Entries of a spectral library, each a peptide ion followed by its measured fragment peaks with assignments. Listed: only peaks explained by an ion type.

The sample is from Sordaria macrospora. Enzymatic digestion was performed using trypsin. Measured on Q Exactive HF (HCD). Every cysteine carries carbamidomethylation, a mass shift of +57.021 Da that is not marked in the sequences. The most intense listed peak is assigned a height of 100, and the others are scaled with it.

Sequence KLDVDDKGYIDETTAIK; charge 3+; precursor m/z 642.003
136.076 91 immonium Y
147.113 100 y1
187.108 45 internal-DV-28
215.102 22 internal-DV
229.118 42 internal-LD
242.185 38 b2
245.077 22 internal-DE
260.197 57 y2
331.233 18 y3
357.211 23 b3
456.286 13 b4
533.326 18 y5
571.307 21 b5
662.370 18 y6
686.333 24 b6
777.397 99 y7
890.470 57 y8
1053.536 19 y9
1110.565 89 y10
Posterior probability: 0.99

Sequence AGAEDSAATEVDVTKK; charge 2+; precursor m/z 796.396
129.066 45 b2
129.103 37 y1-18
147.113 14 y1
200.104 71 b3
201.087 47 internal-AE
230.151 46 internal-TK
258.108 20 internal-GAE
275.206 11 y2
301.150 18 a4
316.116 12 internal-AED
329.148 37 b4
373.135 16 internal-GAED
376.258 52 y3
444.174 14 b5
475.325 38 y4
590.349 62 y5
689.420 16 y6
818.456 17 y7
919.513 80 y8
990.547 100 y9
1061.581 51 y10
1148.623 68 y11
1263.649 71 y12
Posterior probability: 0.99

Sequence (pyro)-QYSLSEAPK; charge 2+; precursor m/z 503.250
70.066 12 immonium P
84.082 11 immonium K-17
86.097 78 immonium L/I
129.102 14 y1-18
130.087 4 y1-17
136.076 28 immonium Y
147.113 16 y1
173.129 43 internal-SL-28
201.124 9 internal-SL
217.082 10 internal-SE
226.155 13 y2-18
244.166 100 y2
247.108 41 a2
275.103 10 b2
288.120 4 internal-SEA
315.204 37 y3
344.124 3 b3-18
362.135 18 b3
426.237 2 y4-18
444.248 13 y4
457.212 3 b4-18
531.279 88 y5
644.362 12 y6
731.394 14 y7
Posterior probability: 0.99

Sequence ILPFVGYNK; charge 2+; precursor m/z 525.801
84.081 8 immonium K-17
86.097 100 immonium L/I
87.056 6 immonium N
129.102 24 y1-18
199.180 52 a2
217.133 31 internal-PF-28
227.175 8 b2
245.128 35 internal-PF
261.156 7 y2
481.237 27 y4
580.307 28 y5
727.374 11 y6
824.428 20 y7
Posterior probability: 0.99

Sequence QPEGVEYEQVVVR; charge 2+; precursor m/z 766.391
136.076 28 immonium Y
175.119 43 y1
187.072 48 internal-EG
208.109 68 b2-18
209.093 46 b2-17
274.188 7 y2
338.135 40 b3-17
373.255 9 y3
395.157 40 b4-17
472.327 6 y4
494.225 13 b5-17
600.380 26 y5
729.423 31 y6
757.379 26 p-18(2+)
892.492 63 y7
1003.521 23 y8-18
1021.536 100 y8
1177.608 29 y10
1306.663 42 y11
Posterior probability: 0.99

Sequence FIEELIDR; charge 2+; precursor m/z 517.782
84.046 3 immonium E-18
86.097 82 immonium L/I
102.056 2 immonium E
120.081 100 immonium F
175.119 39 y1
233.165 87 a2
243.134 4 internal-IE
259.093 7 internal-EE
261.159 15 b2
273.118 3 y2-17
290.147 8 y2
372.177 3 internal-IEE
403.231 14 y3
627.341 3 y5-18
645.359 20 y5
756.391 7 y6-18
774.400 62 y6
887.484 8 y7
Posterior probability: 0.99